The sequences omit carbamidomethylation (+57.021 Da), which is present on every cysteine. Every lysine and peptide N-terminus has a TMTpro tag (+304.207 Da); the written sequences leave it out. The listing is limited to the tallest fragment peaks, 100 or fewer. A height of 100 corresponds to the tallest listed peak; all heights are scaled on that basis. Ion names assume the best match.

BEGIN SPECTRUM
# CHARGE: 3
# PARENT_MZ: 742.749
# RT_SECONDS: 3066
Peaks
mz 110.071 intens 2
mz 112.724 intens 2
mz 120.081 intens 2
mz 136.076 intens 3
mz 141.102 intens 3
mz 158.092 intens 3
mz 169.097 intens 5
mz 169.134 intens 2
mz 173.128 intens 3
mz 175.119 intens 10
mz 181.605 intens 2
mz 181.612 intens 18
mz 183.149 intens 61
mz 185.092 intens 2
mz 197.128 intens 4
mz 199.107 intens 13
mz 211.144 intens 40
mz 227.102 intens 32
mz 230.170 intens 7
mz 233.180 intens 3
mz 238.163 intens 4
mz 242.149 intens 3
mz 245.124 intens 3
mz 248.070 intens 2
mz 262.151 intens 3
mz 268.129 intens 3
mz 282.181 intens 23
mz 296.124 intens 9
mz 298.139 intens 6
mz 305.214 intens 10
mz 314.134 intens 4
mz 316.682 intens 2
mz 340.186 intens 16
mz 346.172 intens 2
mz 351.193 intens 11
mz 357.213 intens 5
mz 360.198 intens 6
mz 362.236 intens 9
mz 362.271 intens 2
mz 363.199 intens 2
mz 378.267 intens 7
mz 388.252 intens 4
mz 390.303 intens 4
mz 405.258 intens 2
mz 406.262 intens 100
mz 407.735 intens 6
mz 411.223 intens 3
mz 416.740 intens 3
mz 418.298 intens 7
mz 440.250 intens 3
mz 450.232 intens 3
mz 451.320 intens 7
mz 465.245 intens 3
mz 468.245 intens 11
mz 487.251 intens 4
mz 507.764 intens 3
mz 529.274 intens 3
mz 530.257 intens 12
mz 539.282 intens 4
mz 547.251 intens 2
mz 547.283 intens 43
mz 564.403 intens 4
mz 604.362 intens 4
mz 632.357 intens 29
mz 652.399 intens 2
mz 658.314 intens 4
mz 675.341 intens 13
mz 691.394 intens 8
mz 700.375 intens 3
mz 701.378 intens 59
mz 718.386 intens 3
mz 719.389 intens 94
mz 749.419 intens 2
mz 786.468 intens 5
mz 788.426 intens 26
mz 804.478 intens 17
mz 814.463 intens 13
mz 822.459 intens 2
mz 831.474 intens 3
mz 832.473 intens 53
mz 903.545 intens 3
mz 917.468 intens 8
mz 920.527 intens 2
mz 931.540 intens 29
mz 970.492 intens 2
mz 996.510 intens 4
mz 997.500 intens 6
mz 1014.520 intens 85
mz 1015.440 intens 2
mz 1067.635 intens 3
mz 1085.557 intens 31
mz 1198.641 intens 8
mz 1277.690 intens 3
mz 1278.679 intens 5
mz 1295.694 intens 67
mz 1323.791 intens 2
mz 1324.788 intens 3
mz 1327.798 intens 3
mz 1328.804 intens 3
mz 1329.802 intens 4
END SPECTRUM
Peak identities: 175.119 [y1], 262.151 [y2], 363.199 [y3], 450.232 [y4], 547.283 [y5], 675.341 [y6], 788.426 [y7], 917.468 [y8], 1014.520 [y9], 507.764 [y9(2+)], 1085.557 [y10], 1198.641 [y11], 1295.694 [y12], 406.262 [b1], 632.357 [b3], 719.389 [b4], 832.473 [b5], 931.540 [b6], 158.092 [y1-17], 245.124 [y2-17], 346.172 [y3-17], 529.274 [y5-18], 530.257 [y5-17], 658.314 [y6-17], 996.510 [y9-18], 997.500 [y9-17], 1277.690 [y12-18], 1278.679 [y12-17], 701.378 [b4-18], 814.463 [b5-18], 378.267 [a1], 604.362 [a3], 691.394 [a4], 804.478 [a5], 903.545 [a6], 141.102 [internal AP-28], 169.097 [internal AP], 169.134 [internal VP-28], 183.149 [internal PI-28], 185.092 [internal PS], 197.128 [internal VP], 199.107 [internal PE-28], 211.144 [internal PI], 227.102 [internal PE], 242.149 [internal LQ], 282.181 [internal PIA], 296.124 [internal PES-18], 298.139 [internal APE], 314.134 [internal PES], 340.186 [internal PEL], 411.223 [internal IAPE], 468.245 [internal PELQ], 305.214 [intact tag]
Best match: TPESIVPIAPELQPSTSR
Confidence: 99%
Mods: only the fixed ones | Formula: C92[13C]7H165N23[15N]2O32 | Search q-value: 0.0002 | Protein: Mediator of DNA damage checkpoint protein 1 (MDC1, Q14676) | Protein positions: 1567-1584

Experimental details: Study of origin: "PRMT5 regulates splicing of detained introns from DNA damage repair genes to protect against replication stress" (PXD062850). Sample from Homo sapiens. The sample: material: Merkel cell carcinoma cells. Protein cleavage by trypsin. How were the spectra acquired? On Orbitrap Eclipse, using HCD.